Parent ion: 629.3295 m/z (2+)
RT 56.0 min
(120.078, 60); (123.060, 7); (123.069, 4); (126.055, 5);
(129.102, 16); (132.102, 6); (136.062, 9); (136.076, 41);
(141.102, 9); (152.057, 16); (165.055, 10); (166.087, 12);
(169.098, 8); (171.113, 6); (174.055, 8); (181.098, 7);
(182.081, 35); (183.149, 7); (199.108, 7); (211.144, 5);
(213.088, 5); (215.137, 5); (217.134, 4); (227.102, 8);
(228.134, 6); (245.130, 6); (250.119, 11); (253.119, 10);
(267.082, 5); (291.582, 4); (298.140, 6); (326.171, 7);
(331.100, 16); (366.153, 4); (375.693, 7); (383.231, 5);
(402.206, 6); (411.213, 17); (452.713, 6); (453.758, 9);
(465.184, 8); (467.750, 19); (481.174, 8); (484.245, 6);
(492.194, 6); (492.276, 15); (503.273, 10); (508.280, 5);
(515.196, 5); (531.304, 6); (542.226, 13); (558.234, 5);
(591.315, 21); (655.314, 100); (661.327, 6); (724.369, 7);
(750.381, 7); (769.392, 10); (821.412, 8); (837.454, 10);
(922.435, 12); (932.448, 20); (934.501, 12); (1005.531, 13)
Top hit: APLDSIHSLAAY
Posterior probability: 0.99
Modified residues: none | Calculated mass: 1256.6401 Da | Precursor error: +3.5 ppm | Backbone bonds with an ion: 7 of 11 | Protein match: Fatty acid synthase (FASN, P49327) | Residues whose order the peaks leave open: A1-P2, L3-S5, H7-S8
Annotated peaks:
136.076,imm Y
141.102,a2
169.098,b2
182.081,y1
253.119,y2
326.171,internal PLD
402.206,b8-H2O^2
411.213,b8^2
467.750,b9^2
484.245,b5
503.273,b10^2
661.327,y6
821.412,b8
934.501,b9
1005.531,b10

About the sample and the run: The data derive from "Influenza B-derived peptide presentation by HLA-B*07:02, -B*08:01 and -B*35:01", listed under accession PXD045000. Biological source: Homo sapiens. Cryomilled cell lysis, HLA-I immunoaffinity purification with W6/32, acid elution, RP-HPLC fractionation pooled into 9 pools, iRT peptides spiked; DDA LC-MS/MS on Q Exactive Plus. Data were acquired on peptides that had not been treated with a protease.